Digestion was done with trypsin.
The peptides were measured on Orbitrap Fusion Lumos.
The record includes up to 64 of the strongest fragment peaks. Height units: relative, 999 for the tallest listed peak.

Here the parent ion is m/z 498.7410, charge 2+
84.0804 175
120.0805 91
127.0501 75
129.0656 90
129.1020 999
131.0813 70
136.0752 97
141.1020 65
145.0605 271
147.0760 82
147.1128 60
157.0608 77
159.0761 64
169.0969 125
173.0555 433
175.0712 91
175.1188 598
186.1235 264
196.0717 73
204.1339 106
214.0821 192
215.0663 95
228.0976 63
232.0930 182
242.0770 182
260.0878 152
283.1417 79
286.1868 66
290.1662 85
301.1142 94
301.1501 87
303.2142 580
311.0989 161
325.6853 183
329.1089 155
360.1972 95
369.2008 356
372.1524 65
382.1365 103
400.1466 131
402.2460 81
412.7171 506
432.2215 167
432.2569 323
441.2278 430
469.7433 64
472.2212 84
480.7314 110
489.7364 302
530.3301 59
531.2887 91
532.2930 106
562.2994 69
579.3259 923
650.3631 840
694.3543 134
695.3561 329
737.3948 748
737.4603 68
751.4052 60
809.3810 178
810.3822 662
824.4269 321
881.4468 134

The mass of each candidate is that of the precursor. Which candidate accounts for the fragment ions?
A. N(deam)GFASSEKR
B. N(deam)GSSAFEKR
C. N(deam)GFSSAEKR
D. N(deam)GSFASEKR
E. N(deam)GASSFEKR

Answer: B
Matched b and y ions stand at 8 for A, 15 for B, 8 for C, 11 for D and 10 for E.

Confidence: 99%
Matched peaks:
immonium K-NH3: 84.0804
immonium F: 120.0805
internal-SA-CO: 131.0813
a(2): 145.0605
internal-SS-CO: 147.0760
internal-SS-H2O: 157.0608
internal-SA: 159.0761
b(2): 173.0555
internal-SS: 175.0712
y(1): 175.1188
a(3): 232.0930
b(3)-H2O: 242.0770
b(3): 260.0878
y(2)-NH3: 286.1868
y(4)++: 290.1662
y(2): 303.2142
y(5)++: 325.6853
b(4)-H2O: 329.1089
y(6)-H2O++: 360.1972
y(6)++: 369.2008
b(5)-H2O: 400.1466
y(7)++: 412.7171
y(8)-H2O++: 432.2215
y(3): 432.2569
y(8)++: 441.2278
parent-H2O++: 489.7364
y(4)-NH3: 562.2994
y(4): 579.3259
y(5): 650.3631
y(6): 737.3948
y(7): 824.4269
y(8): 881.4468